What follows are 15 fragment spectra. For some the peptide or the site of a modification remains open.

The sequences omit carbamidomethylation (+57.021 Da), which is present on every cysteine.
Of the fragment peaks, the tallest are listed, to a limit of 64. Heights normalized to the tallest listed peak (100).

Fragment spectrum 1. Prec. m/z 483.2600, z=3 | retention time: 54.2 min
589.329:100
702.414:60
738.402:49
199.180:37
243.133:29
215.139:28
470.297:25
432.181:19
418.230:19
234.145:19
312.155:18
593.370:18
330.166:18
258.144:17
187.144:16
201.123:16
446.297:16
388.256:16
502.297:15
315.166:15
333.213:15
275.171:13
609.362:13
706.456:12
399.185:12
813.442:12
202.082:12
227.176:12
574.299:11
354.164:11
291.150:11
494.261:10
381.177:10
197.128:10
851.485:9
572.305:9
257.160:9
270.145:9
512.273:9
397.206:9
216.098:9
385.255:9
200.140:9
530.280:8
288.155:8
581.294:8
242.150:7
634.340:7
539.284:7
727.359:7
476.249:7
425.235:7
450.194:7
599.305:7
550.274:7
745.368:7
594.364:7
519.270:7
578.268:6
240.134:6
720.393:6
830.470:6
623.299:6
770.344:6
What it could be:
  IESLSSQLSNLQK picked at isotope +1: 90%
PTMs: none
What each peak is:
201.123: internal-SL
202.082: internal-SN
215.139: a2
216.098: internal-SQ
242.150: internal-QL
243.133: b2
257.160: y2-H2O
258.144: y2-NH3
270.145: internal-SLS-H2O
275.171: y2
288.155: internal-SLS
312.155: b3-H2O
315.166: internal-LSN
330.166: b3
388.256: y3
425.235: b4-H2O
494.261: y9-NH3++
502.297: y4
512.273: b5-H2O
530.280: b5
572.305: y5-NH3
589.329: y5
599.305: b6-H2O
702.414: y6
727.359: b7-H2O
745.368: b7
813.442: y7-NH3
830.470: y7

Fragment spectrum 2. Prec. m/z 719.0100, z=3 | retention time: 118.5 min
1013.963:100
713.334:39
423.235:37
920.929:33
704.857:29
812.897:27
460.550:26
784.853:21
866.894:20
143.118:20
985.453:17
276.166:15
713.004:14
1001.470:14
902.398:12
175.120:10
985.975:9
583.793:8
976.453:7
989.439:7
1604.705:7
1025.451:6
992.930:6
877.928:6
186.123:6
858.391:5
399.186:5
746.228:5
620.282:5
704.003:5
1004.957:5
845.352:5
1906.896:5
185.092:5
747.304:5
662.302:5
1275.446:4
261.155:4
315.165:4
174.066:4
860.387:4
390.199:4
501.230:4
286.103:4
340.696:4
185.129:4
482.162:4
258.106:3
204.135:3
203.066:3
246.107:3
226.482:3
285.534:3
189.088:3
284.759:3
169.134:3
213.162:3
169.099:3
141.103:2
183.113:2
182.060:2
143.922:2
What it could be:
  KGESQ(+0.98)TDIEITREEDFTR: 99%
PTMs: deamidation on Q5
Precursor error: +0.2 ppm
What each peak is:
169.099: b2-NH3
175.120: y1
186.123: b2
276.166: y2
315.165: b3
423.235: y3
583.793: y9++
704.857: y11++
713.004: precursor-H2O+++
713.334: precursor-NH3+++
812.897: y13++
858.391: b15-NH3++
866.894: b15++
920.929: y15++
976.453: y16-H2O++
985.453: y16++
989.439: b9
1004.957: y17-H2O++
1013.963: y17++

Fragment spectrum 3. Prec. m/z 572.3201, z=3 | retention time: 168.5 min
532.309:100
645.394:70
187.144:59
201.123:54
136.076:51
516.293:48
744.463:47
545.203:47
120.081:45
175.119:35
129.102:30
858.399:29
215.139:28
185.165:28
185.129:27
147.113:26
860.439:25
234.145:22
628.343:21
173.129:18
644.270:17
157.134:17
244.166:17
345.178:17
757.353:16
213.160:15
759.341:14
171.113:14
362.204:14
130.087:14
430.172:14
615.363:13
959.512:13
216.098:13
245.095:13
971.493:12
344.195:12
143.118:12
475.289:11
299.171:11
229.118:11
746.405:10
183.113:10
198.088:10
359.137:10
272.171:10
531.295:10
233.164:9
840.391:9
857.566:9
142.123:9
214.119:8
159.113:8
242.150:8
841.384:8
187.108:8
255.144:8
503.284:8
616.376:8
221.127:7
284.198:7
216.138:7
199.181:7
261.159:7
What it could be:
  ITPM(+15.99)NADVIVLGLQSK: 99%
PTMs: oxidation on M4
Precursor error: +2.9 ppm
What each peak is:
129.102: y1-H2O
130.087: y1-NH3
147.113: y1
187.144: a2
215.139: b2
234.145: y2
284.198: a3
299.171: internal-GLQ
344.195: y3-H2O
345.178: y3-NH3
359.137: internal-PM(+15.99)N
362.204: y3
475.289: y4
532.309: y5
545.203: internal-PM(+15.99)NAD
644.270: internal-PM(+15.99)NADV
645.394: y6
744.463: y7
759.341: b7
840.391: b8-H2O
841.384: b8-NH3
858.399: b8
971.493: b9

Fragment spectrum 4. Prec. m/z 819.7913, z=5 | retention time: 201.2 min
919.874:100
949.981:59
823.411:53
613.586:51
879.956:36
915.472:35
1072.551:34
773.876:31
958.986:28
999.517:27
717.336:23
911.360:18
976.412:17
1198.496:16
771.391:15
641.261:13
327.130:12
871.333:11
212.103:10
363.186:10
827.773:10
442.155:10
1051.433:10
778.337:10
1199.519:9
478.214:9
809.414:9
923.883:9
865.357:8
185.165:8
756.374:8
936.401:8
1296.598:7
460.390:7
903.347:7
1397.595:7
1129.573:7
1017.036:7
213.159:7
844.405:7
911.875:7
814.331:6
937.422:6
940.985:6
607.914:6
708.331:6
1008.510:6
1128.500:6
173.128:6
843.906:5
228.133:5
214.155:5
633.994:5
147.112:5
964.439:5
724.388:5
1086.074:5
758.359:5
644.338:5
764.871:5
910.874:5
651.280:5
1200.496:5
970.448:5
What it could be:
  LVLGTHTSDEQN(+0.98)HLVIASVQLPNDDAQFDASHYDSEK: 65%
  LVLGTHTSDEQ(+0.98)NHLVIASVQLPNDDAQFDASHYDSEK: 35%
What each peak is for the first candidate:
147.112: y1
185.165: a2
212.103: internal-PN
213.159: b2
228.133: internal-VQ
327.130: internal-PND
363.186: y3
442.155: internal-PNDD
478.214: y4
613.586: y16+++
651.280: y17+++
708.331: b13-H2O++
717.336: b13++
764.871: b14-H2O++
773.876: b14++
778.337: y6
814.331: y14++
823.411: b15++
865.357: y7
879.956: b16++
910.874: y16-H2O++
911.360: y16-NH3++
915.472: b17++
919.874: y16++
936.401: y8
949.981: b18-H2O++
958.986: b18++
976.412: y17++
999.517: b19-H2O++
1008.510: b19++
1051.433: y9
1072.551: b20++
1198.496: y10
1296.598: b12
1397.595: y12

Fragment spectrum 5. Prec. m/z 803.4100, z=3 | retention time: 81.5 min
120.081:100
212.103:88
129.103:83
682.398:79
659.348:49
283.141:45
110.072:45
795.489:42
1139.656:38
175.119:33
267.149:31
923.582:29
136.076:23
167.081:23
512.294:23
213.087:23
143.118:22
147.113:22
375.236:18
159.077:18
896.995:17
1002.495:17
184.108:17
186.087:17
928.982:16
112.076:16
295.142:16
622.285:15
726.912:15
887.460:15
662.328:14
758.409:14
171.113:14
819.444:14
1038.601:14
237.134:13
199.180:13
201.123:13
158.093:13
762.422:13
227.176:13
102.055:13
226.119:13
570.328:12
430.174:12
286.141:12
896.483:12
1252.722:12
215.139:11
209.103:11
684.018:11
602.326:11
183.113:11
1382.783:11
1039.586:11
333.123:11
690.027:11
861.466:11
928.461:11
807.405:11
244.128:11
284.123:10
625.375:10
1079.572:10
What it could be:
  QDLPN(+0.98)AMNAAEITDKLGLHSLR: 45%
  Q(+0.98)DLPNAMNAAEITDKLGLHSLR: 45%
  QDLPNAMN(+0.98)AAEITDKLGLHSLR: 10%
What each peak is for the first candidate:
102.055: imm. E
110.072: imm. H
158.093: y1-NH3
175.119: y1
284.123: internal-PN(+0.98)A
375.236: y3
512.294: y4
570.328: y10++
622.285: b6-H2O
625.375: y5
682.398: y6
726.912: y13++
762.422: y14++
795.489: y7
819.444: y15++
923.582: y8
1038.601: y9
1139.656: y10
1252.722: y11

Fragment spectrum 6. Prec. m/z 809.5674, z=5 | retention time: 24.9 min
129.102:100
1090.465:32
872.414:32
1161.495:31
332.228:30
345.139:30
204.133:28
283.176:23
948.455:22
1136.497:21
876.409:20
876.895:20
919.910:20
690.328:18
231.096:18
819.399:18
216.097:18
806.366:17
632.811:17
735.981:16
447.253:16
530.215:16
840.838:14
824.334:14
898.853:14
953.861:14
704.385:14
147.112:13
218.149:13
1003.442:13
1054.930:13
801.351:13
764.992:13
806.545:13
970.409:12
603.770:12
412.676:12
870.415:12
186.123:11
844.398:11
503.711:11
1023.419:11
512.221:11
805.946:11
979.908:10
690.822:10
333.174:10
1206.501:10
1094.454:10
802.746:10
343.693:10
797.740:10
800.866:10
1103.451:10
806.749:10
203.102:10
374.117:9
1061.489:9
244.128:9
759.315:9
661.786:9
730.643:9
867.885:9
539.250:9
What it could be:
  KDAENHEAQLKN(+0.98)GSLDSPGKQDTEEDEEEDEKDKGK: 90%
PTMs: deamidation on N12
Precursor error: +0.2 ppm
What each peak is:
129.102: y1-H2O
147.112: y1
186.123: y2-H2O
204.133: y2
244.128: b2
283.176: internal-PGK
332.228: y3
343.693: y6-H2O++
345.139: internal-QDT
374.117: internal-EED
412.676: b7++
447.253: y4
503.711: b9-NH3++
512.221: b9++
539.250: y9++
603.770: y10++
632.811: b11++
690.328: b12++
704.385: y6
735.981: y19+++
764.992: y20+++
805.946: precursor-H2O^5
819.399: y7
824.334: b7
840.838: y14++
867.885: b16-NH3++
876.409: b16++
919.910: b17++
948.455: y8
953.861: y16-NH3++
1054.930: y18++
1094.454: y19-H2O++

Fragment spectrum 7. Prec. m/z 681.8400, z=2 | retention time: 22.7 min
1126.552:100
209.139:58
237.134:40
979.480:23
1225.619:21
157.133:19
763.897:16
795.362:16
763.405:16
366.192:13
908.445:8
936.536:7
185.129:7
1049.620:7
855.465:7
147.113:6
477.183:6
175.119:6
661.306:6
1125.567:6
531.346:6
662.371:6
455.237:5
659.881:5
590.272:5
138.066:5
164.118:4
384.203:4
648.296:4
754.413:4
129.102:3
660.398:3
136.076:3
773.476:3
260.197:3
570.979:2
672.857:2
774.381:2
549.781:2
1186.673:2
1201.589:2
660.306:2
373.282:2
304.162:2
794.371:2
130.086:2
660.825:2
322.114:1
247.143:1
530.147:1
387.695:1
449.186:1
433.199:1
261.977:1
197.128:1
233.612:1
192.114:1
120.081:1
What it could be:
  HVFAIFNTEQ(+0.98)R: 98%
PTMs: deamidation on Q10
Precursor error: -5.4 ppm
What each peak is:
120.081: imm. F
157.133: internal-AI-CO
175.119: y1
185.129: internal-AI
209.139: a2
237.134: b2
247.143: internal-VF
304.162: y2
366.192: b3-H2O
384.203: b3
433.199: y3
455.237: b4
648.296: y5
795.362: y6
908.445: y7
979.480: y8
1126.552: y9
1225.619: y10

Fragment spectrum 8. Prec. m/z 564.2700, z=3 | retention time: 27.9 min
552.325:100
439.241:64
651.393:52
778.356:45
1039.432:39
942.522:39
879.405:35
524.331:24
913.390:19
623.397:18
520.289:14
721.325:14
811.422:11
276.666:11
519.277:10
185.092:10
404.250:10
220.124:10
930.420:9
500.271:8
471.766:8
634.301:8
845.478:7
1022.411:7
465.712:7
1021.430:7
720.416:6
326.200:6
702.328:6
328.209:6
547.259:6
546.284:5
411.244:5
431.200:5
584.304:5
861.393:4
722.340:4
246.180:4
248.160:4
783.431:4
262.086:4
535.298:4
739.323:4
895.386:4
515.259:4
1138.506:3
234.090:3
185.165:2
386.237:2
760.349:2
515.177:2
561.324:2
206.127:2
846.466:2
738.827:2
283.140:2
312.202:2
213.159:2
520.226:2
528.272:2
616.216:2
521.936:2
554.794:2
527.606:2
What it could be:
  RGPQLVCTGSDDGTVK picked at isotope +1: 90%
PTMs: only the fixed ones
What each peak is:
185.165: internal-LV-CO
213.159: internal-LV
220.124: b4++
234.090: internal-CT-CO
246.180: y2
262.086: internal-CT
276.666: b5++
283.140: internal-GPQ
326.200: b6++
386.237: y4-H2O
404.250: y4
411.244: a4
431.200: y9-H2O++
439.241: b4
519.277: y5
520.226: y10++
524.331: a5
535.298: b5-NH3
552.325: b5
623.397: a6
634.301: y6
651.393: b6
760.349: y8-H2O
778.356: y8
783.431: a7
811.422: b7
861.393: y9-H2O
879.405: y9
1021.430: y10-H2O
1022.411: y10-NH3
1039.432: y10
1138.506: y11

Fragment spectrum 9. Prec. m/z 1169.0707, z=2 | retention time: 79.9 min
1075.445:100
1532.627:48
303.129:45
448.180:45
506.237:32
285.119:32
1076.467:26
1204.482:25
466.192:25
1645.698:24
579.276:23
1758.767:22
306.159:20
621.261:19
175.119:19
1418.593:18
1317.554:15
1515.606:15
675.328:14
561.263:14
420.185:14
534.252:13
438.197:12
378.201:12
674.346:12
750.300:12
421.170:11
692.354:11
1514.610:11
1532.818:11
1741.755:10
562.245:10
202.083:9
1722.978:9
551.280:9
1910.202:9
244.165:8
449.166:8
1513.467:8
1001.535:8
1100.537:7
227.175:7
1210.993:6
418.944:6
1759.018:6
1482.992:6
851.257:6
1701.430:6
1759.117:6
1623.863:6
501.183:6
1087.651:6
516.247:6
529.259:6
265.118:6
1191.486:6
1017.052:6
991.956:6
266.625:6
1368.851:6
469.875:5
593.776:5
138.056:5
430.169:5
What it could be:
  SNTYILINTLEPVEEDAEMR: 99%
PTMs: none
Precursor error: +2.7 ppm
What each peak is:
175.119: y1
202.083: b2
285.119: b3-H2O
303.129: b3
306.159: y2
378.201: internal-TYI
438.197: a4
448.180: b4-H2O
449.166: b4-NH3
466.192: b4
506.237: y4
551.280: a5
561.263: b5-H2O
562.245: b5-NH3
579.276: b5
621.261: y5
674.346: b6-H2O
675.328: b6-NH3
692.354: b6
750.300: y6

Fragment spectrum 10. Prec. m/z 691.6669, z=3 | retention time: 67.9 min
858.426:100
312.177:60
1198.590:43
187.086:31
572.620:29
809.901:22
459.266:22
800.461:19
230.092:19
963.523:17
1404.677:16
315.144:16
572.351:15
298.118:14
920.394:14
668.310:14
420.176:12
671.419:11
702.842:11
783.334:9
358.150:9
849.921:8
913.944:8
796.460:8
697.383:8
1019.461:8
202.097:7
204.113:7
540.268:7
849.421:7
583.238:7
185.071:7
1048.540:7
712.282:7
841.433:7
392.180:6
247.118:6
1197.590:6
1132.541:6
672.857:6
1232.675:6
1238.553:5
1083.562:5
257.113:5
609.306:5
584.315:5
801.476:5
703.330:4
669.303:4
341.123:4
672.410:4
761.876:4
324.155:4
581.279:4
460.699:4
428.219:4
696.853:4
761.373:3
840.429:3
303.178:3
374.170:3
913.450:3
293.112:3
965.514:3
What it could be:
  (+43.01)-WQPPEFLLVHDSGPDHR: 99%
PTMs: carbamylation on the N-terminus
Precursor error: -3.6 ppm
What each peak is:
202.097: a1
230.092: b1
312.177: y2
324.155: internal-PPE
341.123: b2-NH3
358.150: b2
374.170: internal-PEF
460.699: y8++
540.268: y14+++
572.620: y15+++
581.279: y5
668.310: y6
696.853: y12++
761.373: y13++
761.876: y13++ 13C
783.334: y7
809.901: y14++
849.421: y15-H2O++
849.921: y15-NH3++
858.426: y15++
913.450: y16-H2O++
913.944: y16-NH3++
920.394: y8
1019.461: y9
1132.541: y10

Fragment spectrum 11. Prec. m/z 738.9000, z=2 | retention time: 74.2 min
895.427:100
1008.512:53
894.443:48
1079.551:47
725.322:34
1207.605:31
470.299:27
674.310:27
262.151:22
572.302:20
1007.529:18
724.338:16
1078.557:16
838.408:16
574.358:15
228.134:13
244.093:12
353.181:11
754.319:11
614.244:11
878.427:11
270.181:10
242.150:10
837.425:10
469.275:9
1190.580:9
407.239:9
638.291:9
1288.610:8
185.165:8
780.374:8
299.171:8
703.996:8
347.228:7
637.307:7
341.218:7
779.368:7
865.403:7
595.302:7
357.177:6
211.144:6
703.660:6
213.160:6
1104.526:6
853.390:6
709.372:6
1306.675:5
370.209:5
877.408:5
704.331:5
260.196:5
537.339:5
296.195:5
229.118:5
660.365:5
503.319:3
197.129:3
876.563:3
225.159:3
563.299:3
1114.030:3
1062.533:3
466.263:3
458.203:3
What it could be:
  GLVQALGLSNFN(+0.98)SR: 60%
  GLVQALGLSN(+0.98)FNSR: 40%
What each peak is for the first candidate:
185.165: internal-LV-CO
213.160: internal-LV
228.134: internal-VQ
242.150: internal-ALG
262.151: y2
270.181: b3
299.171: internal-VQA
341.218: internal-LVQ
370.209: internal-QALG
469.275: b5
595.302: y11-H2O++
638.291: y5
725.322: y6
838.408: y7
877.408: y8-H2O
895.427: y8
1008.512: y9
1079.551: y10
1190.580: y11-NH3
1207.605: y11
1306.675: y12

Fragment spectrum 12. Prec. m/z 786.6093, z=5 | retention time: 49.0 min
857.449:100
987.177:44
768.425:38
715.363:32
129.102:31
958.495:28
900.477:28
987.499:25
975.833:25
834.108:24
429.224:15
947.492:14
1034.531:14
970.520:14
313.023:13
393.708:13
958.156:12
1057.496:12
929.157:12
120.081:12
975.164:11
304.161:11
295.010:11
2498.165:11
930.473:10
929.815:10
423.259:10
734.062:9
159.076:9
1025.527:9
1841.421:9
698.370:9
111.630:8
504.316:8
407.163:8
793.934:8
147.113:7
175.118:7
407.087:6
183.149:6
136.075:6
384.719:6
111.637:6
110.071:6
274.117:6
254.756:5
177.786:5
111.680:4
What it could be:
  RLQTSEAALSSSQAEVASLRQETVAQAALLTEREER: 90%
PTMs: none
Precursor error: -3.8 ppm
What each peak is:
175.118: y1
304.161: y2
393.708: b7++
429.224: b8++
715.363: b6
734.062: y19+++
793.934: y14++
857.449: b8
929.157: y25+++
958.156: y26+++
958.495: y26+++ 13C
970.520: b9
987.177: y27+++
1034.531: b20-H2O++

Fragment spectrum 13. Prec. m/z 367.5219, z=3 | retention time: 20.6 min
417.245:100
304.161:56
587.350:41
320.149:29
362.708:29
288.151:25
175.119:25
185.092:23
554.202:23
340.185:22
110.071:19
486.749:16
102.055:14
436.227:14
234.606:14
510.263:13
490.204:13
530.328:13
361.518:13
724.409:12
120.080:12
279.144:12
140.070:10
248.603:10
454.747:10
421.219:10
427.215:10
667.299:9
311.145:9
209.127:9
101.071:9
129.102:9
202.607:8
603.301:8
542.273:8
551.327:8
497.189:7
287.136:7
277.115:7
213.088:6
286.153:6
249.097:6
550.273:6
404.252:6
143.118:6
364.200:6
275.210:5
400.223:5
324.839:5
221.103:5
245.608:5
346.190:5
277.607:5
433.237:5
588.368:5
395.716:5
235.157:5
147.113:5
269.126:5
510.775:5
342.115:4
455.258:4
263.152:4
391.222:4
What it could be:
  QTM(+15.99)HGILER: 99%
PTMs: oxidation on M3
Precursor error: -0.5 ppm
What each peak is:
101.071: a1
102.055: imm. E
110.071: imm. H
175.119: y1
209.127: y3++
213.088: b2-NH3
248.603: b4-H2O++
249.097: b4-NH3++
277.115: b5-H2O++
277.607: b5-NH3++
286.153: y2-H2O
287.136: y2-NH3
304.161: y2
346.190: precursor-CH4SO+++
361.518: precursor-H2O+++
362.708: y6++
417.245: y3
436.227: y7++
454.747: y8-CH4SO++
486.749: y8++
530.328: y4
554.202: b5-NH3
587.350: y5
724.409: y6

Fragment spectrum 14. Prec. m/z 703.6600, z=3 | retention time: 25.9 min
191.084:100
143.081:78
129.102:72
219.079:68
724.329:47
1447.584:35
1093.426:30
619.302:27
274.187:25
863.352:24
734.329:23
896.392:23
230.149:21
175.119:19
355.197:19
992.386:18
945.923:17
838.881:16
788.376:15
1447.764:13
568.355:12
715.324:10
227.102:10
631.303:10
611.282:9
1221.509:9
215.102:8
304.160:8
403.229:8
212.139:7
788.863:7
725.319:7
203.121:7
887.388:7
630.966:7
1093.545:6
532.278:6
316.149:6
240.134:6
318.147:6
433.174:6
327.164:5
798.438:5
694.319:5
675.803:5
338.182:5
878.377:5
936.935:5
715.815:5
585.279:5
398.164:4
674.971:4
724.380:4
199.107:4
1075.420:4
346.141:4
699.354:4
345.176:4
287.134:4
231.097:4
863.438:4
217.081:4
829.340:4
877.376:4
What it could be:
  SMVN(+0.98)TKPEKTEEDSEEVR: 99%
PTMs: deamidation on N4
Precursor error: +0.1 ppm
What each peak is:
175.119: y1
191.084: a2
199.107: internal-PE-CO
212.139: internal-TK-H2O
215.102: internal-VN(+0.98)
217.081: internal-N(+0.98)T
219.079: b2
227.102: internal-PE
230.149: internal-TK
231.097: internal-TE
274.187: y2
316.149: internal-VN(+0.98)T
318.147: b3
327.164: internal-N(+0.98)TK-H2O
345.176: internal-N(+0.98)TK
346.141: internal-MVN(+0.98)
355.197: internal-KPE
403.229: y3
433.174: b4
611.282: y10++
619.302: y5
630.966: y16+++
631.303: y16+++ 13C
675.803: y11++
715.324: y12-H2O++
715.815: y12-NH3++
724.329: y12++
734.329: y6
788.376: y13++
936.935: y16-H2O++

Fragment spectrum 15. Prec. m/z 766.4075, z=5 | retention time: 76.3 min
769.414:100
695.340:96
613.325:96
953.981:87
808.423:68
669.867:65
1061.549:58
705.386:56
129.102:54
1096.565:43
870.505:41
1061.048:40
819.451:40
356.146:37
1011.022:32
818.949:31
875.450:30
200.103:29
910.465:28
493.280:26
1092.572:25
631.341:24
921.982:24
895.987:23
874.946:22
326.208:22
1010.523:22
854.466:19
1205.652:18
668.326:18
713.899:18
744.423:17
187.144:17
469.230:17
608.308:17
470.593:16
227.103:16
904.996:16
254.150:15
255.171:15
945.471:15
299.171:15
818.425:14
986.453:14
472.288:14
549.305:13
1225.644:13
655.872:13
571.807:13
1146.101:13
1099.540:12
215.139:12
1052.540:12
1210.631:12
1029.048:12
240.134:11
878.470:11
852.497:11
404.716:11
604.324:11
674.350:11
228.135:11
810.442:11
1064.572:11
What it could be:
  KQSKPVTTPEEIAQVATISANGDKEIGNIISDAM(+15.99)KK: 99%
PTMs: oxidation on M34
Precursor error: +0.6 ppm
What each peak is:
129.102: y1-H2O
187.144: internal-TI-CO
200.103: internal-AQ
215.139: internal-TI
227.103: internal-PE
228.135: b4-NH3++
240.134: b2-NH3
299.171: internal-AQV
356.146: internal-PEE
404.716: y7++
469.230: internal-PEEI
470.593: b13+++
472.288: b4
493.280: y4
604.324: b11-H2O++
608.308: y5
613.325: b11++
631.341: y6-CH4SO
668.326: internal-PEEIAQ
669.867: b12++
695.340: y6
705.386: b13++
744.423: y7-CH4SO
769.414: b14++
808.423: y7
810.442: b15-NH3++
818.949: b15++
819.451: b15++ 13C
852.497: b8-H2O
854.466: b16++
870.505: b8
874.946: y16++
875.450: y16++ 13C
878.470: y17-CH4SO++
895.987: b17-H2O++
904.996: b17++
910.465: y17++
921.982: y18-CH4SO++
945.471: y18-NH3++
953.981: y18++
1010.523: y19++
1011.022: y19++ 13C
1029.048: y20-CH4SO++
1052.540: y20-NH3++
1061.048: y20++
1061.549: y20++ 13C
1064.572: y21-CH4SO++
1092.572: y10
1096.565: y21++
1146.101: y22++
1205.652: y11
1225.644: b11

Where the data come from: Derived from Homo sapiens. Digestion of the proteins employed trypsin. The data were collected using HCD fragmentation.